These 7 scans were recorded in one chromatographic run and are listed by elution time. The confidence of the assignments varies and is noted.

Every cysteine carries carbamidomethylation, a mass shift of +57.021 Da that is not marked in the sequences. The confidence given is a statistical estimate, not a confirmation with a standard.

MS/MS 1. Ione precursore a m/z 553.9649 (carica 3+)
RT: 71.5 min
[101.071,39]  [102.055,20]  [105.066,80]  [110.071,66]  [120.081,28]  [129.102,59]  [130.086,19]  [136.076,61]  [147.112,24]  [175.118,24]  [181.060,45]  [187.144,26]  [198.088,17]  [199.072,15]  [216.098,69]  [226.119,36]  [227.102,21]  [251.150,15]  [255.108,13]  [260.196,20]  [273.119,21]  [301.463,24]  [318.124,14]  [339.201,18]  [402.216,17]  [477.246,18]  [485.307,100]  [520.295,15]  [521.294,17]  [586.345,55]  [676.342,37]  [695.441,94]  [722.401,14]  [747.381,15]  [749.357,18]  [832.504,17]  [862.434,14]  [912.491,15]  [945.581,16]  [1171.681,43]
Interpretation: SQGSQPELHPLPQLK as its M+1 isotope
Confidence: confident
Calculated monoisotopic mass: 1657.8788 Da; Share of listed intensity explained: 65%; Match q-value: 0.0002
Ions assigned:
[101.071,39] [imm(Q)]  [102.055,20] [imm(E)]  [105.066,80] [?]  [110.071,66] [imm(H)]  [120.081,28] [?]  [129.102,59] [y1-H2O]  [130.086,19] [y1-NH3]  [136.076,61] [?]  [147.112,24] [y1]  [175.118,24] [?]  [181.060,45] [?]  [187.144,26] [?]  [198.088,17] [b2-H2O]  [199.072,15] [b2-NH3]  [216.098,69] [b2]  [226.119,36] [int(QP)]  [227.102,21] [int(PE)]  [251.150,15] [int(LH)]  [255.108,13] [b3-H2O]  [260.196,20] [y2]  [273.119,21] [b3]  [301.463,24] [?]  [318.124,14] [?]  [339.201,18] [int(LPQ)]  [402.216,17] [?]  [477.246,18] [int(PELH)]  [485.307,100] [y4]  [520.295,15] [?]  [521.294,17] [?]  [586.345,55] [y10²⁺]  [676.342,37] [?]  [695.441,94] [y6]  [722.401,14] [y13²⁺]  [747.381,15] [?]  [749.357,18] [?]  [832.504,17] [y7]  [862.434,14] [?]  [912.491,15] [?]  [945.581,16] [y8]  [1171.681,43] [y10]

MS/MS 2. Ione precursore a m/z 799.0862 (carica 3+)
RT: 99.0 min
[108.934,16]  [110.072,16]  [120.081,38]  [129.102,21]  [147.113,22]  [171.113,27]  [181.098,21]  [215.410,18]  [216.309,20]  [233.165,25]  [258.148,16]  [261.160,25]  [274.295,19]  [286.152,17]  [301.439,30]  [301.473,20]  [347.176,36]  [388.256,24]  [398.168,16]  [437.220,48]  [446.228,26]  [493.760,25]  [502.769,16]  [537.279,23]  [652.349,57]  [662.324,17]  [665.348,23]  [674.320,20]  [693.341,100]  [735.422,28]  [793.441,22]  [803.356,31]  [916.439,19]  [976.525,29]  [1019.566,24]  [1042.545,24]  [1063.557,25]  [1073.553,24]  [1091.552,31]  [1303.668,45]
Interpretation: GHRDVQPTLSPGDQLYEIIQK as its M+1 isotope
Confidence: fairly confident
Calculated monoisotopic mass: 2393.2339 Da; Share of listed intensity explained: 56%; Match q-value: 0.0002
Ions assigned:
[108.934,16] [?]  [110.072,16] [imm(H)]  [120.081,38] [?]  [129.102,21] [y1-H2O]  [147.113,22] [y1]  [171.113,27] [?]  [181.098,21] [?]  [215.410,18] [?]  [216.309,20] [?]  [233.165,25] [?]  [258.148,16] [y2-NH3]  [261.160,25] [?]  [274.295,19] [?]  [286.152,17] [?]  [301.439,30] [?]  [301.473,20] [?]  [347.176,36] [b6²⁺]  [388.256,24] [y3]  [398.168,16] [int(PGDQ)]  [437.220,48] [b8-H2O²⁺]  [446.228,26] [b8²⁺]  [493.760,25] [b9-H2O²⁺]  [502.769,16] [b9²⁺]  [537.279,23] [b10-H2O²⁺]  [652.349,57] [y11²⁺]  [662.324,17] [?]  [665.348,23] [a6]  [674.320,20] [int(PGDQLY)]  [693.341,100] [b6]  [735.422,28] [?]  [793.441,22] [y6]  [803.356,31] [?]  [916.439,19] [?]  [976.525,29] [?]  [1019.566,24] [?]  [1042.545,24] [?]  [1063.557,25] [?]  [1073.553,24] [b10-H2O]  [1091.552,31] [b10]  [1303.668,45] [y11]

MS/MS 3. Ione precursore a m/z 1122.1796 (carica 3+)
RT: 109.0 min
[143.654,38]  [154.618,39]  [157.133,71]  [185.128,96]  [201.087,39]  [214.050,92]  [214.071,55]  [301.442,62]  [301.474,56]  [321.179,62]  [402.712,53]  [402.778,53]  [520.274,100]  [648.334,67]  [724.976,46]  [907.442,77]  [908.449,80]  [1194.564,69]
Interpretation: LAEEEDLFGSAHPEEGDLDLASESTAQAQSSK as its M+3 isotope
Confidence: tentative
Ions assigned:
[143.654,38] [?]  [154.618,39] [?]  [157.133,71] [a2]  [185.128,96] [b2]  [201.087,39] [int(AE)]  [214.050,92] [?]  [214.071,55] [?]  [301.442,62] [?]  [301.474,56] [?]  [321.179,62] [y3]  [402.712,53] [?]  [402.778,53] [?]  [520.274,100] [y5]  [648.334,67] [y6]  [724.976,46] [?]  [907.442,77] [y9]  [908.449,80] [y9 iso1]  [1194.564,69] [y12]

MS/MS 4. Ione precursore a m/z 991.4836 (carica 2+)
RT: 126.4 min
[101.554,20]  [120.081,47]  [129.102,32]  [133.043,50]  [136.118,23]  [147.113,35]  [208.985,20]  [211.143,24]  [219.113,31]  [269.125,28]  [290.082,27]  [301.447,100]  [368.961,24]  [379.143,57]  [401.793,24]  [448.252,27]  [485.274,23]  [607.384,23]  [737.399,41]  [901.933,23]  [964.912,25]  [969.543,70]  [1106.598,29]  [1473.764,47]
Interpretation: AFCEPGNVDNNGVLSFIK as its M+1 isotope
Confidence: fairly confident
Calculated monoisotopic mass: 1979.9411 Da; Share of listed intensity explained: 49%; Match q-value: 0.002
Ions assigned:
[101.554,20] [?]  [120.081,47] [imm(F)]  [129.102,32] [y1-H2O]  [133.043,50] [imm(C(cam))]  [136.118,23] [?]  [147.113,35] [y1]  [208.985,20] [?]  [211.143,24] [?]  [219.113,31] [b2]  [269.125,28] [int(PGN)]  [290.082,27] [?]  [301.447,100] [?]  [368.961,24] [?]  [379.143,57] [b3]  [401.793,24] [?]  [448.252,27] [?]  [485.274,23] [?]  [607.384,23] [y5]  [737.399,41] [y14²⁺]  [901.933,23] [?]  [964.912,25] [?]  [969.543,70] [?]  [1106.598,29] [y10]  [1473.764,47] [y14]

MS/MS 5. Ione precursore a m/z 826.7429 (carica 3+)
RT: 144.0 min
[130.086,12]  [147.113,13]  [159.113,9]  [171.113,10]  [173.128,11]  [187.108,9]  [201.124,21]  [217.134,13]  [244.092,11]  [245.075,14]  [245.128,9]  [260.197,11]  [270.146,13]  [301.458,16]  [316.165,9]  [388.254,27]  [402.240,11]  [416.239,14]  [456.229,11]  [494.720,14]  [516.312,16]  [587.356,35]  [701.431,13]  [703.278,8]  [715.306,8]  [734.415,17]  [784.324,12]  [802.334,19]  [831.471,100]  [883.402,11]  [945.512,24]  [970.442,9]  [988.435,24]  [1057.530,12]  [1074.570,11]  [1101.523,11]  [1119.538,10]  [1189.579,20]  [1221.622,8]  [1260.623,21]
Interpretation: VSN[+0.9840]GAGTMTVSLVADENPFAQGALK
Confidence: fairly confident
Calculated monoisotopic mass: 2477.2108 Da; Share of listed intensity explained: 79%
Ions assigned:
[130.086,12] [y1-NH3]  [147.113,13] [y1]  [159.113,9] [a2]  [171.113,10] [int(VA)]  [173.128,11] [int(TV-CO)]  [187.108,9] [b2]  [201.124,21] [int(TV)]  [217.134,13] [int(PF-CO)]  [244.092,11] [int(EN)]  [245.075,14] [int(DE)]  [245.128,9] [int(PF)]  [260.197,11] [y2]  [270.146,13] [?]  [301.458,16] [?]  [316.165,9] [int(PFA)]  [388.254,27] [y4]  [402.240,11] [?]  [416.239,14] [y8²⁺]  [456.229,11] [?]  [494.720,14] [?]  [516.312,16] [y5]  [587.356,35] [y6]  [701.431,13] [?]  [703.278,8] [?]  [715.306,8] [?]  [734.415,17] [y7]  [784.324,12] [?]  [802.334,19] [b9-H2O]  [831.471,100] [y8]  [883.402,11] [?]  [945.512,24] [y9]  [970.442,9] [?]  [988.435,24] [b11-H2O]  [1057.530,12] [y10-NH3]  [1074.570,11] [y10]  [1101.523,11] [b12-H2O]  [1119.538,10] [b12]  [1189.579,20] [y11]  [1221.622,8] [?]  [1260.623,21] [y12]

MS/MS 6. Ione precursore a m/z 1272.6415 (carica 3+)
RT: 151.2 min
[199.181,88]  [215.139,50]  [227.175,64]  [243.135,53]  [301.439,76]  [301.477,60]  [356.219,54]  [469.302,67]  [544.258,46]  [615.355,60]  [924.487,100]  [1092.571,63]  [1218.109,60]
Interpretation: LILELDPTFEPIPTHMTMPGSQANSPAPPDGVGGGLR as its M+3 isotope
Confidence: tentative
Ions assigned:
[199.181,88] [a2]  [215.139,50] [int(LE-CO)]  [227.175,64] [b2]  [243.135,53] [int(LE)]  [301.439,76] [?]  [301.477,60] [?]  [356.219,54] [int(ILE)]  [469.302,67] [b4]  [544.258,46] [?]  [615.355,60] [y7]  [924.487,100] [y10]  [1092.571,63] [y12]  [1218.109,60] [?]

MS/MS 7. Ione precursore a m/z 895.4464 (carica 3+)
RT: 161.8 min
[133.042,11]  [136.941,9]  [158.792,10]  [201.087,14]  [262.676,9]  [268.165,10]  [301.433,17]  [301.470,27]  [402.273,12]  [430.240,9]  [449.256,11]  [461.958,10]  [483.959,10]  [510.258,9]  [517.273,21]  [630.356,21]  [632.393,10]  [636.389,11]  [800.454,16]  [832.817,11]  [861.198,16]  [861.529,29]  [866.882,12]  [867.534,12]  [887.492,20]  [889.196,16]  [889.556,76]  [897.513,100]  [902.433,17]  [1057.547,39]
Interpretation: ELDLGSN[+0.9840]GLGDAGIAELCPGLLSPASR as its M+1 isotope
Confidence: tentative
Ions assigned:
[133.042,11] [imm(C(cam))]  [136.941,9] [?]  [158.792,10] [?]  [201.087,14] [?]  [262.676,9] [?]  [268.165,10] [int(PGL)]  [301.433,17] [?]  [301.470,27] [?]  [402.273,12] [?]  [430.240,9] [y4]  [449.256,11] [y9²⁺]  [461.958,10] [?]  [483.959,10] [?]  [510.258,9] [b5-H2O]  [517.273,21] [y5]  [630.356,21] [y6]  [632.393,10] [?]  [636.389,11] [?]  [800.454,16] [y8]  [832.817,11] [?]  [861.198,16] [?]  [861.529,29] [?]  [866.882,12] [?]  [867.534,12] [?]  [887.492,20] [?]  [889.196,16] [?]  [889.556,76] [?]  [897.513,100] [y9]  [902.433,17] [?]  [1057.547,39] [y10]

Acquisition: Material from Sus scrofa domesticus was analysed. Digestion protease: trypsin. The measurements used Q Exactive HF as the mass spectrometer and HCD for fragmentation.